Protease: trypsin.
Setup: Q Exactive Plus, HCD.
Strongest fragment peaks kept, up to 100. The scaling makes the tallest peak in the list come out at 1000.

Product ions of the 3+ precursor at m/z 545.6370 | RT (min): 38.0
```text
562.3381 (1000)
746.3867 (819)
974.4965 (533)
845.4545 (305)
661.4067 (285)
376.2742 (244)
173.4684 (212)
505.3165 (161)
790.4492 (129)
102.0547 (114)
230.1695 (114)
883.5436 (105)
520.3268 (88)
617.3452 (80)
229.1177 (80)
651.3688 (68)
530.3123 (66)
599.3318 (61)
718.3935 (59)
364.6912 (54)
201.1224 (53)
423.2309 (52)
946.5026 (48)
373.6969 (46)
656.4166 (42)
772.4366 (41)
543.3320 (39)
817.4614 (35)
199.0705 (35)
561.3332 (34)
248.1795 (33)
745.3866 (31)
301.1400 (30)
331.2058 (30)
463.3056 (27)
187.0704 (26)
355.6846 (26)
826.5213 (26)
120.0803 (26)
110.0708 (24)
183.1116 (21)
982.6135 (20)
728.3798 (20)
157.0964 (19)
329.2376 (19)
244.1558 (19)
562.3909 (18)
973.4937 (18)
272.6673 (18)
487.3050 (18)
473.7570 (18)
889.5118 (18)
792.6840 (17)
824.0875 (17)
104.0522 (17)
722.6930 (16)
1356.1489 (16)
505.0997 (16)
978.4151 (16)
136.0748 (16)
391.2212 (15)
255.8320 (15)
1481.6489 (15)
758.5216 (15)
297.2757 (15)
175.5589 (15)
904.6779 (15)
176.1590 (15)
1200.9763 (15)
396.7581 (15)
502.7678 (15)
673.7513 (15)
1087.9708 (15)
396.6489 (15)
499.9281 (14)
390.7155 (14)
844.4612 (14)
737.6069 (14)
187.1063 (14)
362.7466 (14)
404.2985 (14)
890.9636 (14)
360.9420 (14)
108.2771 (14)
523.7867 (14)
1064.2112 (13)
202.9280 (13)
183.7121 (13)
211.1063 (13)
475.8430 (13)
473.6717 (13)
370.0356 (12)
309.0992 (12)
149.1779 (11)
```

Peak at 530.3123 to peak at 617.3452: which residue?
The step is 87.0329; serine (S) has residue mass 87.0320 and matches it.

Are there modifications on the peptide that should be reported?
Modified: yes (a TMT 6/10/11-plex tag on the N-terminus and a TMT 6/10/11-plex tag on K12).

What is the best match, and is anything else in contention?
[TMT6plex]-VGGSSEVEVGEK[TMT6plex] (confident)

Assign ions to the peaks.
* 376.2742 = y1
* 505.3165 = y2
* 562.3381 = y3
* 661.4067 = y4
* 331.2058 = y4²⁺
* 790.4492 = y5
* 889.5118 = y6
* 329.2376 = b1
* 530.3123 = b4
* 617.3452 = b5
* 746.3867 = b6
* 845.4545 = b7
* 974.4965 = b8
* 487.3050 = y2-H2O
* 244.1558 = y2-H2O²⁺
* 272.6673 = y3-H2O²⁺
* 772.4366 = y5-H2O
* 599.3318 = b5-H2O
* 728.3798 = b6-H2O
* 718.3935 = a6
* 817.4614 = a7
* 946.5026 = a8
* 157.0964 = internal VG
* 187.0704 = internal GE
* 201.1224 = internal EV-CO
* 211.1063 = internal EV-H2O
* 229.1177 = internal EV
* 102.0547 = imm E
* 230.1695 = tag ion

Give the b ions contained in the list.
b1, b4, b5, b6, b7 and b8.

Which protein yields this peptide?
Mitochondrial heat shock protein 60-like protein (CTHT_0006080, G0RYB3, Chaetomium thermophilum), residues 408 to 419.

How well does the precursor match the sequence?
Theory gives m/z 545.6382; the error is then -2.3 ppm.

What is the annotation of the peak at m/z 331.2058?
The peak at m/z 331.2058 comes from y4²⁺, that is, the last 4 residues (VGEK), charge 2+.